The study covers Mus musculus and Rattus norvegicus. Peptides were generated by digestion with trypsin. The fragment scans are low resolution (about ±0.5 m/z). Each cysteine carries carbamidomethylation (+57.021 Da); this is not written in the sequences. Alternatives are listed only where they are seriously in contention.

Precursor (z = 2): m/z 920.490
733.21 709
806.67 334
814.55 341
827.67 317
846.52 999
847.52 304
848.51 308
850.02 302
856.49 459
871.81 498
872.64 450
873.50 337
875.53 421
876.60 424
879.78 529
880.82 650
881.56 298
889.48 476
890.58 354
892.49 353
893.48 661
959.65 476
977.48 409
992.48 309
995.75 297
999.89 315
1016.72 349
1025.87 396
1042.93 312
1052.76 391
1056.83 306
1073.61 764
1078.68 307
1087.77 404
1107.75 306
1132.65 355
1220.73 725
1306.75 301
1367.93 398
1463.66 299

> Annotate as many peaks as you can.
y7 at 846.52; y7 13C at 847.52; b7 at 881.56; y8 at 959.65; y9 at 1073.61; y10 at 1220.73; y11 at 1367.93; b12 at 1463.66

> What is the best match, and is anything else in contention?
LMVEFFNILNEIVMK
Match confidence: high

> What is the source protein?
Excitatory amino acid transporter 2 (Slc1a2, P43006, Mus musculus), residues 264 to 278; number of other genes with the same peptide: 6.

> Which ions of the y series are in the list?
y7, y8, y9, y10 and y11.